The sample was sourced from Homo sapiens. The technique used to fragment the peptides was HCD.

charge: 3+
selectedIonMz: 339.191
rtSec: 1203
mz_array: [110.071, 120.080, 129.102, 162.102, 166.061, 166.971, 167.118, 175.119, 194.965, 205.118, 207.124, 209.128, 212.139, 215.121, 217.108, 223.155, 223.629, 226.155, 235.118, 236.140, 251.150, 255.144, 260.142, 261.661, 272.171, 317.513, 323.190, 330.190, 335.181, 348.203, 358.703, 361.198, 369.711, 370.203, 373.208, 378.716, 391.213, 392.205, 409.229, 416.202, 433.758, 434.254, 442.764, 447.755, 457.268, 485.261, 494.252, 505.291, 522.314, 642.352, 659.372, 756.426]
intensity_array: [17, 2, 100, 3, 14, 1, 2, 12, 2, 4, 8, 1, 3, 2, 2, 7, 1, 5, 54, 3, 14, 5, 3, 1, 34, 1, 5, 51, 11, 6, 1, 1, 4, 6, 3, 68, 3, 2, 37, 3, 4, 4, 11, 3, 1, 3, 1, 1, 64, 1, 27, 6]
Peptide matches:
- MKPHLHPR - 99%
Modifications: none; Molecular formula: C45H74N16O9S; Explained intensity: 72%; Source protein: Lysozyme g-like protein 2 (LYG2, Q86SG7); Protein positions: 27-34; Protein's organism: Homo sapiens; Precursor neutral mass: 1014.551 Da; Order not fixed by the main ion series: none
What each peak is:
175.12,y1
272.17,y2
409.23,y3
205.12,y3++
522.31,y4
261.66,y4++
659.37,y5
330.19,y5++
756.43,y6
378.72,y6++
442.76,y7++
260.14,b2
494.25,b4
255.14,y2-NH3
392.21,y3-NH3
505.29,y4-NH3
642.35,y5-NH3
370.20,y6-NH3++
434.25,y7-NH3++
207.12,int PH-CO
223.16,int HL-CO
226.16,int KP
235.12,int PH
251.15,int HL
348.20,int PHL
485.26,int PHLH
110.07,imm. H